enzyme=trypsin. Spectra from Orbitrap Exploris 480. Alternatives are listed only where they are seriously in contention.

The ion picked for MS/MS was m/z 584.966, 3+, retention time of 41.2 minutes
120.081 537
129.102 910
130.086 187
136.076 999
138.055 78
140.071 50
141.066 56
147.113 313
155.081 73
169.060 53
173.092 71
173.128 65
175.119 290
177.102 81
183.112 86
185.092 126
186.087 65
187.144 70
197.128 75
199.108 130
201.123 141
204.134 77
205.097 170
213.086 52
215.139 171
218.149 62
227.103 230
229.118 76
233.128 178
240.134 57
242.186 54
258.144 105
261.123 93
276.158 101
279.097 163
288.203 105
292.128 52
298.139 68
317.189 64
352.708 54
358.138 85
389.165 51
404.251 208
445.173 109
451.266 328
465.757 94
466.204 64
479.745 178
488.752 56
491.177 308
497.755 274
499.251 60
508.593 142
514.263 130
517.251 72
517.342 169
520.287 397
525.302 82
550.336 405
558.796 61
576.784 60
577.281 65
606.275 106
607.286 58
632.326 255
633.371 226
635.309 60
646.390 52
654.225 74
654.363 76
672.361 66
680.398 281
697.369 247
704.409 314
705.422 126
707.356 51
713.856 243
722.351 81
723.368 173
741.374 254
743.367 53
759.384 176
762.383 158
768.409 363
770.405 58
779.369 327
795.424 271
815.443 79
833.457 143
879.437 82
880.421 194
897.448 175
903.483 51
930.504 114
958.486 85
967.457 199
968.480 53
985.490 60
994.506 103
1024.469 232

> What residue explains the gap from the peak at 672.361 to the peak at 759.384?
Difference 87.023, in line with serine (S) (residue mass 87.032).

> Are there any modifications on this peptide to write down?
Modified: yes (oxidation on M11).

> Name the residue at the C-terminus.
Residue: arginine (R).

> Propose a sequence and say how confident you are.
ELKTAESPEAM[+15.9949]VYLR (99%)

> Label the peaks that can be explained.
mz,ion
136.076,imm. Y
175.119,y1
215.139,a2
288.203,y2
298.139,int(PEA)
389.165,int(TAES)
445.173,int(PEAM[+15.9949])
451.266,y3
465.757,y8-CH4SO(2+)
488.752,y8-H2O(2+)
497.755,y8(2+)
525.302,b5-H2O
550.336,y4
633.371,y5-CH4SO
672.361,b6
697.369,y5
704.409,y6-CH4SO
741.374,b7-H2O
759.384,b7
768.409,y6
833.457,y7-CH4SO
879.437,y7-H2O
880.421,y7-NH3
897.448,y7
930.504,y8-CH4SO
985.490,b9
994.506,y8

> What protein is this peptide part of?
Vitellogenin domain-containing protein (apobb.1, A0A8C4GX89), residues 737 to 751.

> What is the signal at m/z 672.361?
For m/z 672.361, the assignment is b6: the first 6 residues (ELKTAE), charge 1+.

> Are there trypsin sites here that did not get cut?
1: after K3.

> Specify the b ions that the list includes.
b6, b7 and b9.